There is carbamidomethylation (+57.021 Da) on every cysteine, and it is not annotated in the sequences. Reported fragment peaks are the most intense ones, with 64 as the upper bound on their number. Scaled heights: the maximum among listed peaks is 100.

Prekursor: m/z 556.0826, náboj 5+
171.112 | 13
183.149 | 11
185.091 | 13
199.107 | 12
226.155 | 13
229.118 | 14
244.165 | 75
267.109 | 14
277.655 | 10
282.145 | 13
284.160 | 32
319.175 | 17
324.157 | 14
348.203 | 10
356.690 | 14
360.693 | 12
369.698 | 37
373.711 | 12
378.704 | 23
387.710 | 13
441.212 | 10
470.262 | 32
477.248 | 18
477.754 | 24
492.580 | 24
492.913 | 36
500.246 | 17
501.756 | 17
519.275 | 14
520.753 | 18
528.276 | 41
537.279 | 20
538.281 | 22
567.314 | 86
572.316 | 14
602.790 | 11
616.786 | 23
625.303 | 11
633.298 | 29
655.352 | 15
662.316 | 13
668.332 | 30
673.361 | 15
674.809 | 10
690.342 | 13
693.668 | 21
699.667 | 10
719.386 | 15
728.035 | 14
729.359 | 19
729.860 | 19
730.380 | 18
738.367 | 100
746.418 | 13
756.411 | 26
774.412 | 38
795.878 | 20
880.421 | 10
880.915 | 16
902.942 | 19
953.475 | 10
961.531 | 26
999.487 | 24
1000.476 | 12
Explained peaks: 244.165 -> y2 +PK, 470.262 -> y4 +PE, 567.314 -> y5 +P, 284.160 -> y5 2+, 961.531 -> y9, 633.298 -> y11 2+ +HE[Cation:Ca], 738.367 -> y13 2+ +PI, 492.580 -> y13 3+, 795.878 -> y14 2+ +D, 902.942 -> y16 2+ +TI, 953.475 -> y17 2+ +T, 668.332 -> y18 3+ +P, 572.316 -> b5, 673.361 -> b6 +T, 774.412 -> b7 +T, 387.710 -> b7 2+, 537.279 -> b10 2+ +PTT, 756.411 -> b14 2+, 699.667 -> b19 3+, 226.155 -> y2-H2O, 729.359 -> y13-H2O 2+, 729.860 -> y13-NH3 2+, 277.655 -> b5-H2O 2+, 655.352 -> b6-H2O, 378.704 -> b7-H2O 2+, 477.754 -> b9-H2O 2+, 528.276 -> b10-H2O 2+, 746.418 -> a7, 171.112 -> int TP-CO, 185.091 -> int PS, 199.107 -> int TP, 229.118 -> int ID, 282.145 -> int PPS, 324.157 -> int PPE, 348.203 -> int PIH, 492.913 -> y13 3+ iso1
Sequences that fit:
1. RKADTTTPTTIDPIHEPPSLPPEPK plus a calcium ion in place of two protons (+37.947 Da), site not determined	0.90
Protein: Bromodomain-containing protein 4 (BRD4, O60885) | Position in protein: 290-314 | Species: Homo sapiens | Measured neutral mass: 2775.377 Da

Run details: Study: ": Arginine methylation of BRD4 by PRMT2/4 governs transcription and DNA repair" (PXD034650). The material is from Homo sapiens. Sample details: strain: HEK293T; material: Myc-BRD4 immunoprecipitate gel band; genotype: overexpression of Myc-BRD4. Digested with trypsin. The mass spectrometer used was Orbitrap Fusion Lumos, with HCD as the fragmentation method.